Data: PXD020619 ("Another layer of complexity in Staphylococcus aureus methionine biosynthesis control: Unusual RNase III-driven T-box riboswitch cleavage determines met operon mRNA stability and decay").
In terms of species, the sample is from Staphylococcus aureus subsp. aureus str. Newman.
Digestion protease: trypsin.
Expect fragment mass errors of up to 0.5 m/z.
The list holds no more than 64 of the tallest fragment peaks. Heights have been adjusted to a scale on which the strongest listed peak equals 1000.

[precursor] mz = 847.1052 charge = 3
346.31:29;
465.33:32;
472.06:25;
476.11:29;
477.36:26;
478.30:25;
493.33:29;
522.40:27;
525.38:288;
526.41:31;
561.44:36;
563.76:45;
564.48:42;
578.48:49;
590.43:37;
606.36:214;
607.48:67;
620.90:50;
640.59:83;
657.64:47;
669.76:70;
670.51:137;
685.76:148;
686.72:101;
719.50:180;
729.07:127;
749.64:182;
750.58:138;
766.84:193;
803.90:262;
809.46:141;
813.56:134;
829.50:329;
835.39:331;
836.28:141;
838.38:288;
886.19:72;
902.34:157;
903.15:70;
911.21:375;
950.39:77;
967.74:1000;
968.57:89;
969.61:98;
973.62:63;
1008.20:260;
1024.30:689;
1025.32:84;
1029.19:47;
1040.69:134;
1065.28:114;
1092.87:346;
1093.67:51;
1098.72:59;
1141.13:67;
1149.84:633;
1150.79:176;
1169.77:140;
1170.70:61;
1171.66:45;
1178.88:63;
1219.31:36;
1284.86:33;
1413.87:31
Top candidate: LQNHLIQLR[Label:13C(6)15N(4)]EDEAEAEDNLLR[Label:13C(6)15N(4)]
How sure: 0.99
Monoisotopic mass: 2538.2941 Da | Mass error: -0.1 ppm | Backbone bonds with an ion: 13 of 20 | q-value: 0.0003 | Source protein: Septation ring formation regulator EzrA (ezrA, A6QHQ1) | Location: 402-422 | Measured neutral mass: 2538.294 Da | Order not shown by the fragments: Q7-D11, E14-A15, L19-R21
Assignments: 465.33 -> a4 | 493.33 -> b4 | 525.38 -> y4 | 526.41 -> y4 isotope | 606.36 -> b5 | 607.48 -> b5 isotope | 640.59 -> y5 | 685.76 -> b11++ | 719.50 -> b6 | 729.07 -> y18+++ | 766.84 -> y19+++ | 809.46 -> y20+++ | 829.50 -> b7-H2O | 886.19 -> b15++ | 911.21 -> y15++ | 967.74 -> y16++ | 969.61 -> y8 | 1008.20 -> b17++ | 1024.30 -> y17++ | 1040.69 -> y9 | 1065.28 -> b18++ | 1092.87 -> y18++ | 1098.72 -> a9 | 1149.84 -> y19++